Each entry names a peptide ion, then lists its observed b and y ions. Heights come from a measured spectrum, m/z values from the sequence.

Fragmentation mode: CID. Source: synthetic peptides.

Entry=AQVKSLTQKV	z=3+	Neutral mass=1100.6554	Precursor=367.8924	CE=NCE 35
• Masse 118.086, Int. 1 [y_1]
• Masse 187.624, Int. 1 [y_3++]
• Masse 200.103, Int. 21 [b_2]
• Masse 214.137, Int. 1 [b_4++]
• Masse 238.147, Int. 4 [y_4++]
• Masse 246.181, Int. 2 [y_2]
• Masse 257.653, Int. 1 [b_5++]
• Masse 294.689, Int. 1 [y_5++]
• Masse 299.171, Int. 4 [b_3]
• Masse 314.195, Int. 2 [b_6++]
• Masse 338.205, Int. 5 [y_6++]
• Masse 374.240, Int. 2 [y_3]
• Masse 402.253, Int. 11 [y_7++]
• Masse 427.266, Int. 1 [b_4]
• Masse 428.748, Int. 1 [b_8++]
• Masse 451.787, Int. 100 [y_8++]
• Masse 475.287, Int. 14 [y_4]
• Masse 492.795, Int. 6 [b_9++]
• Masse 514.298, Int. 2 [b_5]
• Masse 515.816, Int. 12 [y_9++]
• Masse 588.372, Int. 1 [y_5]
• Masse 627.382, Int. 2 [b_6]
• Masse 675.404, Int. 2 [y_6]
• Masse 728.430, Int. 1 [b_7]
• Masse 803.499, Int. 1 [y_7]
• Masse 856.489, Int. 1 [b_8]

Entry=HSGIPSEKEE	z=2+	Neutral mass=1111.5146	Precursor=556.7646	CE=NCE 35
• Masse 225.098, Int. 19 [b_2]
• Masse 277.103, Int. 4 [y_2]
• Masse 282.120, Int. 6 [b_3]
• Masse 311.140, Int. 1 [y_5++]
• Masse 359.666, Int. 1 [y_6++]
• Masse 395.204, Int. 81 [b_4]
• Masse 405.198, Int. 10 [y_3]
• Masse 416.208, Int. 1 [y_7++]
• Masse 418.717, Int. 2 [b_8++]
• Masse 483.238, Int. 42 [b_9++]
• Masse 488.235, Int. 1 [y_9++]
• Masse 492.257, Int. 5 [b_5]
• Masse 534.241, Int. 15 [y_4]
• Masse 579.289, Int. 3 [b_6]
• Masse 621.273, Int. 3 [y_5]
• Masse 708.331, Int. 20 [b_7]
• Masse 718.325, Int. 100 [y_6]
• Masse 831.409, Int. 4 [y_7]
• Masse 836.426, Int. 28 [b_8]
• Masse 888.431, Int. 30 [y_8]
• Masse 965.469, Int. 1 [b_9]
• Masse 975.463, Int. 16 [y_9]

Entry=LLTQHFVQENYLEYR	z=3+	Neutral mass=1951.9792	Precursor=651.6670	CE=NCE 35
• Masse 227.175, Int. 7 [b_2]
• Masse 234.116, Int. 1 [y_3++]
• Masse 290.658, Int. 1 [y_4++]
• Masse 328.223, Int. 1 [b_3]
• Masse 338.182, Int. 25 [y_2]
• Masse 372.190, Int. 4 [y_5++]
• Masse 420.242, Int. 4 [b_7++]
• Masse 429.211, Int. 4 [y_6++]
• Masse 456.282, Int. 1 [b_4]
• Masse 467.225, Int. 39 [y_3]
• Masse 484.272, Int. 11 [b_8++]
• Masse 493.733, Int. 3 [y_7++]
• Masse 548.793, Int. 15 [b_9++]
• Masse 580.309, Int. 83 [y_4]
• Masse 593.341, Int. 3 [b_5]
• Masse 605.814, Int. 17 [b_10++]
• Masse 607.296, Int. 5 [y_9++]
• Masse 680.830, Int. 2 [y_10++]
• Masse 687.346, Int. 82 [b_11++]
• Masse 740.409, Int. 5 [b_6]
• Masse 743.372, Int. 42 [y_5]
• Masse 743.888, Int. 42 [b_12++]
• Masse 749.360, Int. 5 [y_11++]
• Masse 808.409, Int. 15 [b_13++]
• Masse 813.389, Int. 3 [y_12++]
• Masse 839.477, Int. 22 [b_7]
• Masse 857.415, Int. 21 [y_6]
• Masse 863.913, Int. 100 [y_13++]
• Masse 889.941, Int. 4 [b_14++]
• Masse 920.455, Int. 6 [y_14++]
• Masse 967.536, Int. 8 [b_8]
• Masse 986.458, Int. 17 [y_7]
• Masse 1096.579, Int. 3 [b_9]
• Masse 1114.516, Int. 7 [y_8]
• Masse 1210.621, Int. 2 [b_10]
• Masse 1213.585, Int. 1 [y_9]
• Masse 1360.653, Int. 1 [y_10]
• Masse 1373.685, Int. 1 [b_11]
• Masse 1486.769, Int. 1 [b_12]
• Masse 1497.712, Int. 1 [y_11]

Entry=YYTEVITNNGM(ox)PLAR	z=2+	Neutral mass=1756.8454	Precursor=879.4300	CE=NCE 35
• Masse 246.156, Int. 1 [y_2]
• Masse 327.134, Int. 2 [b_2]
• Masse 359.240, Int. 1 [y_3]
• Masse 428.182, Int. 1 [b_3]
• Masse 456.293, Int. 44 [y_4]
• Masse 495.245, Int. 2 [y_9++]
• Masse 557.224, Int. 3 [b_4]
• Masse 601.322, Int. 3 [y_11++]
• Masse 603.328, Int. 6 [y_5]
• Masse 656.293, Int. 12 [b_5]
• Masse 660.350, Int. 16 [y_6]
• Masse 665.843, Int. 4 [y_12++]
• Masse 716.367, Int. 8 [y_13++]
• Masse 769.377, Int. 13 [b_6]
• Masse 774.393, Int. 20 [y_7]
• Masse 797.898, Int. 6 [y_14++]
• Masse 870.424, Int. 100 [b_7]
• Masse 888.436, Int. 9 [y_8]
• Masse 984.467, Int. 5 [b_8]
• Masse 989.483, Int. 39 [y_9]
• Masse 1098.510, Int. 7 [b_9]
• Masse 1102.567, Int. 25 [y_10]
• Masse 1155.532, Int. 3 [b_10]
• Masse 1201.636, Int. 8 [y_11]
• Masse 1302.567, Int. 25 [b_11]
• Masse 1330.678, Int. 3 [y_12]
• Masse 1431.726, Int. 1 [y_13]
• Masse 1512.704, Int. 7 [b_13]
• Masse 1583.741, Int. 6 [b_14]
• Masse 1594.789, Int. 1 [y_14]

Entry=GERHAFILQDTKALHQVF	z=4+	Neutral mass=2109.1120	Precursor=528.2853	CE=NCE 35
• Masse 166.086, Int. 11 [y_1]
• Masse 172.090, Int. 1 [b_3++]
• Masse 184.428, Int. 1 [b_5+++]
• Masse 187.071, Int. 1 [b_2]
• Masse 233.450, Int. 1 [b_6+++]
• Masse 240.619, Int. 1 [b_4++]
• Masse 265.155, Int. 5 [y_2]
• Masse 271.145, Int. 1 [b_7+++]
• Masse 276.138, Int. 3 [b_5++]
• Masse 308.840, Int. 1 [b_8+++]
• Masse 315.184, Int. 1 [y_8+++]
• Masse 322.182, Int. 1 [y_5++]
• Masse 343.172, Int. 2 [b_3]
• Masse 349.672, Int. 9 [b_6++]
• Masse 351.526, Int. 1 [b_9+++]
• Masse 389.868, Int. 8 [b_10+++]
• Masse 393.213, Int. 4 [y_3]
• Masse 396.212, Int. 3 [y_10+++]
• Masse 406.214, Int. 10 [b_7++]
• Masse 421.748, Int. 2 [y_7++]
• Masse 423.551, Int. 4 [b_11+++]
• Masse 433.907, Int. 1 [y_11+++]
• Masse 462.756, Int. 100 [b_8++]
• Masse 466.249, Int. 3 [b_12+++]
• Masse 472.272, Int. 56 [y_8++]
• Masse 480.231, Int. 57 [b_4]
• Masse 489.928, Int. 24 [b_13+++]
• Masse 520.624, Int. 3 [y_13+++]
• Masse 530.272, Int. 1 [y_4]
• Masse 544.303, Int. 1 [y_14+++]
• Masse 551.268, Int. 5 [b_5]
• Masse 573.309, Int. 24 [b_15+++]
• Masse 584.299, Int. 66 [b_10++]
• Masse 615.995, Int. 28 [b_16+++]
• Masse 634.823, Int. 6 [b_11++]
• Masse 642.023, Int. 4 [y_16+++]
• Masse 643.356, Int. 7 [y_5]
• Masse 650.356, Int. 10 [y_11++]
• Masse 698.337, Int. 8 [b_6]
• Masse 706.898, Int. 11 [y_12++]
• Masse 714.393, Int. 7 [y_6]
• Masse 734.389, Int. 8 [b_13++]
• Masse 780.433, Int. 5 [y_13++]
• Masse 811.421, Int. 6 [b_7]
• Masse 815.951, Int. 2 [y_14++]
• Masse 842.488, Int. 2 [y_7]
• Masse 859.460, Int. 4 [b_15++]
• Masse 884.481, Int. 1 [y_15++]
• Masse 923.490, Int. 1 [b_16++]
• Masse 924.505, Int. 3 [b_8]
• Masse 943.536, Int. 1 [y_8]
• Masse 962.531, Int. 1 [y_16++]
• Masse 1052.564, Int. 1 [b_9]
• Masse 1058.563, Int. 1 [y_9]
• Masse 1167.591, Int. 1 [b_10]
• Masse 1268.638, Int. 1 [b_11]

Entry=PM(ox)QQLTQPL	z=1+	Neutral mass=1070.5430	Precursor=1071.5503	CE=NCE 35
• Masse 357.213, Int. 1 [y_3]
• Masse 373.154, Int. 7 [b_3]
• Masse 458.261, Int. 1 [y_4]
• Masse 501.213, Int. 10 [b_4]
• Masse 571.345, Int. 1 [y_5]
• Masse 614.297, Int. 15 [b_5]
• Masse 699.404, Int. 1 [y_6]
• Masse 715.344, Int. 8 [b_6]
• Masse 827.462, Int. 2 [y_7]
• Masse 843.403, Int. 100 [b_7]
• Masse 940.456, Int. 3 [b_8]
• Masse 974.498, Int. 1 [y_8]

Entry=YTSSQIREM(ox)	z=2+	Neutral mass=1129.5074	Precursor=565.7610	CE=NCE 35
• Masse 166.053, Int. 6 [y_1]
• Masse 265.118, Int. 32 [b_2]
• Masse 282.644, Int. 1 [y_4++]
• Masse 295.096, Int. 8 [y_2]
• Masse 346.673, Int. 3 [y_5++]
• Masse 352.150, Int. 1 [b_3]
• Masse 390.189, Int. 1 [y_6++]
• Masse 418.717, Int. 2 [b_7++]
• Masse 433.705, Int. 12 [y_7++]
• Masse 439.182, Int. 4 [b_4]
• Masse 451.197, Int. 64 [y_3]
• Masse 483.238, Int. 6 [b_8++]
• Masse 484.229, Int. 9 [y_8++]
• Masse 680.325, Int. 16 [b_6]
• Masse 692.340, Int. 17 [y_5]
• Masse 779.372, Int. 20 [y_6]
• Masse 836.426, Int. 39 [b_7]
• Masse 866.404, Int. 100 [y_7]
• Masse 965.469, Int. 19 [b_8]
• Masse 967.451, Int. 4 [y_8]